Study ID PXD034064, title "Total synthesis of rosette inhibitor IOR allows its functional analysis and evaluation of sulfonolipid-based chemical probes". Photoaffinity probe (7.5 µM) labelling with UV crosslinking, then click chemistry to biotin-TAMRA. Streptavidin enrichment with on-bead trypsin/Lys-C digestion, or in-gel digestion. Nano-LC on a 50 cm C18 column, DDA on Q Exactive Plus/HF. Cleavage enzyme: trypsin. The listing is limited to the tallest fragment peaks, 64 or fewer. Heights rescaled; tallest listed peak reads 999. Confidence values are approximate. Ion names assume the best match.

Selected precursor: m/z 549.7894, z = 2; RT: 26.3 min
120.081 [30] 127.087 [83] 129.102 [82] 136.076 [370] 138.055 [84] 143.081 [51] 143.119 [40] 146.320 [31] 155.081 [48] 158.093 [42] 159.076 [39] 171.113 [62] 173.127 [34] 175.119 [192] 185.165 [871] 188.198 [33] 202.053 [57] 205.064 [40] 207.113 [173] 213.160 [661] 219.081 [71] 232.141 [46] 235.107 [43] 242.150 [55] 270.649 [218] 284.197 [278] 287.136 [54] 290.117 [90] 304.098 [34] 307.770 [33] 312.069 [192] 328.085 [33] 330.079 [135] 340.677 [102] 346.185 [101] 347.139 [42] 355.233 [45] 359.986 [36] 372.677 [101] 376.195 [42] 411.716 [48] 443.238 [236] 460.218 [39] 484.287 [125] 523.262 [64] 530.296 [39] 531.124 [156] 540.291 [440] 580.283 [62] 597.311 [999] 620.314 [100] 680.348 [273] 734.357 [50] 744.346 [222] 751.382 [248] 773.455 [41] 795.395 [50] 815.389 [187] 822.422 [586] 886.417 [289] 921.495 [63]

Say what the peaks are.
175.119 (y1 +R), 232.141 (y2 +G), 346.185 (y4 +GG), 443.238 (y5 +P), 540.291 (y6 +P), 270.649 (y6(2+)), 597.311 (y7 +G), 744.346 (y8 +M[Oxidation]), 372.677 (y8(2+)), 815.389 (y9 +A), 886.417 (y10 +A), 213.160 (b2 +IV), 284.197 (b3 +A), 355.233 (b4 +A), 158.093 (y1-17), 523.262 (y6-17), 580.283 (y7-17), 680.348 (y8-64), 340.677 (y8-64(2+)), 751.382 (y9-64), 822.422 (y10-64), 921.495 (y11-64), 185.165 (a2), 127.087 (internal GP-28), 143.081 (internal AA), 143.119 (internal VA-28), 155.081 (internal GP), 171.113 (internal VA), 205.064 (internal M[Oxidation]G), 219.081 (internal AM[Oxidation]), 242.150 (internal VAA), 290.117 (internal AAM[Oxidation]), 347.139 (internal AAM[Oxidation]G)

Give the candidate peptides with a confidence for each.
- IVAAM[Oxidation]GPPGGGR	0.99

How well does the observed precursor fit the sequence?
-0.8 ppm, based on a calculated m/z of 549.7899.

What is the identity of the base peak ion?
m/z 597.311 is due to y7, that is, the last 7 residues (GPPGGGR), charge 1+.